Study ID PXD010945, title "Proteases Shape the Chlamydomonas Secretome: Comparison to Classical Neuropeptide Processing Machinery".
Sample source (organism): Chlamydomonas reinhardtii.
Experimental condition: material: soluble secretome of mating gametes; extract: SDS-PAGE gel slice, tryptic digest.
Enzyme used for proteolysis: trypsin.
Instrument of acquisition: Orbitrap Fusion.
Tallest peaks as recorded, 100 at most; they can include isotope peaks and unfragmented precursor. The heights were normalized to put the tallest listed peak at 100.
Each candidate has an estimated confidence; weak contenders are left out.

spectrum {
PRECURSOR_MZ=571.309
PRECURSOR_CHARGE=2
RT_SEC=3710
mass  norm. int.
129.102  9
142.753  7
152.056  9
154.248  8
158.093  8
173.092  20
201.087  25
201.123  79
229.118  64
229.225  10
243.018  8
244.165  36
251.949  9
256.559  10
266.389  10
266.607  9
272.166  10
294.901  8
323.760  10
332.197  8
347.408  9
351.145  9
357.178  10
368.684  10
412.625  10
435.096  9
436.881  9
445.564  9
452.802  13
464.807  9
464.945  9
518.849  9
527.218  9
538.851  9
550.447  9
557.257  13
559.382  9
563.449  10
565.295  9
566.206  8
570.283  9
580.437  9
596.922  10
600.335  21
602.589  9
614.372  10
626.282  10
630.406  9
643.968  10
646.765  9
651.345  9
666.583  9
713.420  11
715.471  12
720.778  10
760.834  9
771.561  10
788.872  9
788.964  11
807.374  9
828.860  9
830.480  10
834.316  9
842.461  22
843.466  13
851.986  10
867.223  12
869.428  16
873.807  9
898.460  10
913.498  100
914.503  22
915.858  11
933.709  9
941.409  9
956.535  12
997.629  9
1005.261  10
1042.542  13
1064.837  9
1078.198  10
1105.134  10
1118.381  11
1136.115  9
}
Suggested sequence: VEAELNELPK
Certainty: high
Modifications: none
Elemental formula: C50H84N12O18
Intensity explained: 36%
Bonds covered: 6 of 9
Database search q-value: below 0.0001
Taxon: Chlamydomonas reinhardtii
Order not fixed by the main ion series: N6-L8, P9-K10
Peak identities:
244.165 y2
600.335 y5
713.420 y6
842.461 y7
913.498 y8
1042.542 y9
229.118 b2
129.102 y1-H2O
201.123 a2
357.178 ELN internal
843.466 y7 13C
914.503 y8 13C